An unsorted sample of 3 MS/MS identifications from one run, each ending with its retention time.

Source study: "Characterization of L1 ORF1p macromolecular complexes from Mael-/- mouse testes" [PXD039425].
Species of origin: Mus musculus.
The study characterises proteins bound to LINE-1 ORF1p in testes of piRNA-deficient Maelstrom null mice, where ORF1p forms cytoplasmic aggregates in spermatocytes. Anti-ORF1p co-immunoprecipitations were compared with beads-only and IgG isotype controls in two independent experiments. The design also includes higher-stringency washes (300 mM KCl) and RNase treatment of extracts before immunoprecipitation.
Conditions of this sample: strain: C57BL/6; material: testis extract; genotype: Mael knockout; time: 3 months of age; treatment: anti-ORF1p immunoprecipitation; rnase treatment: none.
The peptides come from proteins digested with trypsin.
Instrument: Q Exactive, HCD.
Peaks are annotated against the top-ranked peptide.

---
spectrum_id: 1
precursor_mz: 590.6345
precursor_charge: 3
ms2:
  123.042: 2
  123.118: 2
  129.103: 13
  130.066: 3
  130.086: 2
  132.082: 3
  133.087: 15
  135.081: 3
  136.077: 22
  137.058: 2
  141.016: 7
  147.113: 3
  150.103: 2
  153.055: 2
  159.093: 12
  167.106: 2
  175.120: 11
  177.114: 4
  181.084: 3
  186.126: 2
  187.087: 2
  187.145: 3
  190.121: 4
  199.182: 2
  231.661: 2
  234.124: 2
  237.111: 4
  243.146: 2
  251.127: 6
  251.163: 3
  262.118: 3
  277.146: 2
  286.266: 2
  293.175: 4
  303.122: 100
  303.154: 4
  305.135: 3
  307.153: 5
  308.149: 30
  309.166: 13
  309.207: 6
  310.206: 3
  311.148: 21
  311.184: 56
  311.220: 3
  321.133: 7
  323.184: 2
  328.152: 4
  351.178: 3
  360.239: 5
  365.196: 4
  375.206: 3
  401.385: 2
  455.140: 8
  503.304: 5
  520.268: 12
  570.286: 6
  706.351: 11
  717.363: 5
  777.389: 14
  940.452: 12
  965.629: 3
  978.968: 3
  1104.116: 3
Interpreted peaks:
  175.120 y1 +R
  360.239 y3 +GK
  520.268 y4 +C[+57.0215]
  706.351 y5 +W
  777.389 y6 +A
  940.452 y7 +Y
  328.152 b3 +[+42.0106]-GDI
  570.286 b5 +KN
  717.363 b6 +F
  375.206 int. NFL
  503.304 int. IKNF
  136.077 imm(Y)
  159.093 imm(W)
Sequence: [+42.0106]-GDIKNFLYAWC[+57.0215]GKR
Reliability: 0.99
RT: 36.5 min

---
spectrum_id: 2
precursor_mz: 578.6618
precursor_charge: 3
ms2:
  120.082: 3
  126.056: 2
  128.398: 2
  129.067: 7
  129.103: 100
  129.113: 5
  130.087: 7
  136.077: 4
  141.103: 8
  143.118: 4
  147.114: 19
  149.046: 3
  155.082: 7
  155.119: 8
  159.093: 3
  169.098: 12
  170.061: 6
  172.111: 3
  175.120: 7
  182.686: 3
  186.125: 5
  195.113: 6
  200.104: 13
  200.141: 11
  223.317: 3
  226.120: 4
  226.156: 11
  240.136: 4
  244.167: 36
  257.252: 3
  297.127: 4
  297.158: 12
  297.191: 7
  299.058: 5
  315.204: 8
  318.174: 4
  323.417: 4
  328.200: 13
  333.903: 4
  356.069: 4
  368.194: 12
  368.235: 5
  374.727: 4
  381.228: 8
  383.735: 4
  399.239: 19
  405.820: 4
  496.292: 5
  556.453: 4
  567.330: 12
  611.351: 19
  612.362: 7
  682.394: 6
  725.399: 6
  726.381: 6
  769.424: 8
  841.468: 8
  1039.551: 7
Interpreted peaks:
  147.114 y1 +K
  244.167 y2 +P
  315.204 y3 +A
  611.351 y6 +PAQ
  682.394 y7 +A
  769.424 y8 +S
  1039.551 y11 +AQA
  129.067 b2 +AG
  200.104 b3 +A
  328.200 b4 +K
  399.239 b5 +A
  496.292 b6 +P
  567.330 b7 +A
  383.735 b9^2+ +KA
  129.103 y1-H2O
  130.087 y1-NH3
  226.156 y2-H2O
  297.191 y3-H2O
  381.228 b5-H2O
  240.136 b6-NH3^2+
  374.727 b9-H2O^2+
  172.111 a3
  297.158 int. PAQ
  368.194 int. APAQ
Sequence: AGAKAPAKAQASAPAQAPK
Reliability: 0.99
RT: 17.5 min

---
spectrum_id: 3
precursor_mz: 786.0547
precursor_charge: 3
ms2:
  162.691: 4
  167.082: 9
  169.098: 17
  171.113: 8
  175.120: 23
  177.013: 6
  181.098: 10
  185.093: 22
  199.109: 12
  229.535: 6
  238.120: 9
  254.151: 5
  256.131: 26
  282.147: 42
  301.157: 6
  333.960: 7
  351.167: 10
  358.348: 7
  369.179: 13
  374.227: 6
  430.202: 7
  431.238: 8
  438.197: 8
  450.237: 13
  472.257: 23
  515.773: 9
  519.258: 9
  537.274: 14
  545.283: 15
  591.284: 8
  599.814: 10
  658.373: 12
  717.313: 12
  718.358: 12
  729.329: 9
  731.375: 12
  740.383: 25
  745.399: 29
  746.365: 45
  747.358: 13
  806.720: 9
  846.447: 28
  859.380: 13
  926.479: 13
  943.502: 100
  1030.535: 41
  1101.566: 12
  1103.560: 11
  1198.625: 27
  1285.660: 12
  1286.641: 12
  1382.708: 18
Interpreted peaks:
  175.120 y1 +R
  431.238 y4 +QGA
  545.283 y5 +N
  658.373 y6 +L
  745.399 y7 +S
  846.447 y8 +T
  943.502 y9 +P
  472.257 y9^2+
  1030.535 y10 +S
  515.773 y10^2+
  1101.566 y11 +A
  1198.625 y12 +P
  599.814 y12^2+
  1285.660 y13 +S
  1382.708 y14 +P
  740.383 y15^2+ +P
  926.479 y9-NH3
  731.375 y15-H2O^2+
  859.380 b10-H2O
  167.082 int. SP-H2O
  169.098 int. AP
  171.113 int. PT-CO
  181.098 int. PT-H2O
  185.093 int. SP
  199.109 int. PT
  238.120 int. SPA-H2O
  256.131 int. SPA
  282.147 int. SPP
  369.179 int. SSPP
  450.237 int. PPSPA
  537.274 int. PPSPAS
Sequence: AAPTTSSSSSPPSPASPTSLNQGAR
Reliability: 0.99
RT: 23.3 min